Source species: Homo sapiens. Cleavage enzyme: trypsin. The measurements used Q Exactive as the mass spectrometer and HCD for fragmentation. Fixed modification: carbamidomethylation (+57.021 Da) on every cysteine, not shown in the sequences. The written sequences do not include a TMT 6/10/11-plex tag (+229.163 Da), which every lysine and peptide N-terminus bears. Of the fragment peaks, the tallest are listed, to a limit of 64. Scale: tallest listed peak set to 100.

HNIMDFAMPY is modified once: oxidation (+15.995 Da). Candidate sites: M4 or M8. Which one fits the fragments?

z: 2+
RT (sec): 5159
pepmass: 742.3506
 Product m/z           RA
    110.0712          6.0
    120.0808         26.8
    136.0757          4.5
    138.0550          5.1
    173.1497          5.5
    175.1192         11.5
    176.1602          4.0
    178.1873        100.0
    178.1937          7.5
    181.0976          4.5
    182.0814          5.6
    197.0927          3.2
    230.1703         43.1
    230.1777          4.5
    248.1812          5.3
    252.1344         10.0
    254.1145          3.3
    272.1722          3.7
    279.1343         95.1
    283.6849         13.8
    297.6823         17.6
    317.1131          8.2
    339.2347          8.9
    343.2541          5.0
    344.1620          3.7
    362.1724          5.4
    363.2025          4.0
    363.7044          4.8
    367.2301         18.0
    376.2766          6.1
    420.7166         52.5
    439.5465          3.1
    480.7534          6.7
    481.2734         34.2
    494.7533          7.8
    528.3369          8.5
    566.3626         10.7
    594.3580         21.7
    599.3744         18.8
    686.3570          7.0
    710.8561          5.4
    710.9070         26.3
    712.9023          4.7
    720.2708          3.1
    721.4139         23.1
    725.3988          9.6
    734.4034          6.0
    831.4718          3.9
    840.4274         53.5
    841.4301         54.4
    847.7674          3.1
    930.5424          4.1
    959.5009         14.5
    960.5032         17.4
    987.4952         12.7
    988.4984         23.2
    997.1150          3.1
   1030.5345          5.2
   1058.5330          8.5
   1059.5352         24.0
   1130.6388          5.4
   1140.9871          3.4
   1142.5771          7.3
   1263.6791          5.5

Ion evidence (b5 2+ at 420.7166, b5 at 840.4274 and b6 at 987.4952) fits M8, not M4. site: M8 | peptide: HNIMDFAM[Oxidation]PY.

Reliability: 99%
Peak assignments: 182.0814 [y1 +Y] | 279.1343 [y2 +P] | 367.2301 [b1 +H] | 481.2734 [b2 +N] | 594.3580 [b3 +I] | 725.3988 [b4 +M] | 840.4274 [b5 +D] | 420.7166 [b5 2+] | 987.4952 [b6 +F] | 1058.5330 [b7 +A] | 362.1724 [y3-CH4SO] | 339.2347 [a1] | 566.3626 [a3] | 959.5009 [a6] | 1030.5345 [a7] | 110.0712 [imm(H)] | 120.0808 [imm(F)] | 136.0757 [imm(Y)] | 230.1703 [intact tag] | 841.4301 [b5 isotope] | 960.5032 [a6 isotope]